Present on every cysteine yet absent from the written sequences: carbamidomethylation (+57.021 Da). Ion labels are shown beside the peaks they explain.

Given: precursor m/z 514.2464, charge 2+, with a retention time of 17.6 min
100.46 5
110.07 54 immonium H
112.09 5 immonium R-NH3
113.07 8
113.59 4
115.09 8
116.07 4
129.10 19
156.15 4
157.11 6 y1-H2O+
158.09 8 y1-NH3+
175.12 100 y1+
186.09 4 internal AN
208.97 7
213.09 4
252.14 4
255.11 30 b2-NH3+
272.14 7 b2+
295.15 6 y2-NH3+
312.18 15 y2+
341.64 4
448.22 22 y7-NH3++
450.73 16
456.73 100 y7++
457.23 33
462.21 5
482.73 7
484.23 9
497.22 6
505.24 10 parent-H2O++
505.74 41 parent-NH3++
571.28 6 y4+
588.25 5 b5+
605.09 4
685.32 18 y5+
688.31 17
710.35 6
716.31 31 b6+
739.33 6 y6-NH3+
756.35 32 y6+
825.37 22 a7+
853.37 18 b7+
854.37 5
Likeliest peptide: DRANMQHR, probability 0.99
Mods: none | Calculated mass: 1026.4777 Da | Explained intensity: 75% | Bond coverage: 7 of 7 | Species: Homo sapiens | Measured neutral mass: 1026.478 Da | Order taken from the database: none

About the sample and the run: The biological source of the sample is Homo sapiens. Sample details: run type: fraction series; material: kidney cortex biopsy, pooled; fraction: gel slice 14. The proteins had been digested by trypsin. MS/MS acquired on Q Exactive HF.